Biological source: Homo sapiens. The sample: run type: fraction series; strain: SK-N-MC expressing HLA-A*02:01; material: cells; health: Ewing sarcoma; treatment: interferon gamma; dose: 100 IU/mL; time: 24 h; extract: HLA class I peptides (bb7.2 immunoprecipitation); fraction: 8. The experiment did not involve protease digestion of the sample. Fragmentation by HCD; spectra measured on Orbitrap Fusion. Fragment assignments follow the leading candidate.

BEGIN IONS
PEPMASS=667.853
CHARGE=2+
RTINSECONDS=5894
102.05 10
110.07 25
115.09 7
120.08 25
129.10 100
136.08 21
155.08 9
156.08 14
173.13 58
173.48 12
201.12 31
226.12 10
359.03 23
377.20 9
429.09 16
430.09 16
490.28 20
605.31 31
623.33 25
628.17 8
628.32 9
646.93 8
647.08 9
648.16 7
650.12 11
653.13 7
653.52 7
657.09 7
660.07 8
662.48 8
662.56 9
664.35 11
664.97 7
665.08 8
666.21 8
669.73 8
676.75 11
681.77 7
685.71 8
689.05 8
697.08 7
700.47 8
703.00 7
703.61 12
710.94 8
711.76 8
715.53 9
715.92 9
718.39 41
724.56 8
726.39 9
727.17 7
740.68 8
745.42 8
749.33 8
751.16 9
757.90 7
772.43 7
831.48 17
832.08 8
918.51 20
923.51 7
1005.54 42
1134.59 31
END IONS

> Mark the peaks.
y3+ +MRA	377.20
y4+ +I	490.28
y5+ +D	605.31
y6+ +I	718.39
y7+ +L	831.48
y8+ +S	918.51
y9+ +S	1005.54
y10+ +E	1134.59
b2+ +SL	201.12
b11++	623.33
a2+	173.13
immonium E	102.05

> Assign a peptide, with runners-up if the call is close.
SLESSLIDIMRA (firm, 99%)